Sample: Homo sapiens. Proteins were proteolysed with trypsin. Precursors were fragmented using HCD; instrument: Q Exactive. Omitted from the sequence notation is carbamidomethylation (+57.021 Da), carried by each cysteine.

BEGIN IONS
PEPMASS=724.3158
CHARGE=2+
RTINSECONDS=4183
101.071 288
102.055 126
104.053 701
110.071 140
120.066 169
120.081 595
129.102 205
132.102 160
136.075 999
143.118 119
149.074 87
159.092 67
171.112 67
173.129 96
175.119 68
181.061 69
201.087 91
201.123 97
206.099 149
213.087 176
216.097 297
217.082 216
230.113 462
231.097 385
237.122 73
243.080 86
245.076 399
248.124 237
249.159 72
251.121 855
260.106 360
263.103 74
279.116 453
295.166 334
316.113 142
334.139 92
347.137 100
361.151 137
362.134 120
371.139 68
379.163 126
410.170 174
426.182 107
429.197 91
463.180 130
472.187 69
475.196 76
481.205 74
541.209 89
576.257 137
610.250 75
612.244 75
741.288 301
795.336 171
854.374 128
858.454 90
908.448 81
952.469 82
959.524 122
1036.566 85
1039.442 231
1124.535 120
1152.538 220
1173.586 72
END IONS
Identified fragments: 120.066 y1 | 248.124 y2 | 379.163 y3 | 279.116 b2 | 426.182 b3 | 541.209 b4 | 612.244 b5 | 741.288 b6 | 854.374 b7 | 102.055 y1-18 | 230.113 y2-18 | 231.097 y2-17 | 361.151 y3-18 | 362.134 y3-17 | 251.121 a2 | 173.129 internal LS-28 | 201.087 internal AE | 201.123 internal LS | 216.097 internal SQ | 260.106 internal QM | 263.103 internal FD | 316.113 internal DAE | 334.139 internal FDA | 347.137 internal SQM | 410.170 internal FFD | 429.197 internal DAEL | 463.180 internal FDAE | 475.196 internal SQMQ | 481.205 internal FFDA | 101.071 imm. Q | 104.053 imm. M | 120.081 imm. F
First choice: MFFDAELSQMQT
Assignment confidence: very high
Modifications: none
Precursor mass error: +0.8 ppm
Matched intensity: 59%
Bonds covered: 9 of 11
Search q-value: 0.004
Source protein: Keratin, type II cytoskeletal 5 (KRT5, P13647)
Position in protein: 305-316
Observed mass: 1446.617 Da
Specificity: one end was not made by the enzyme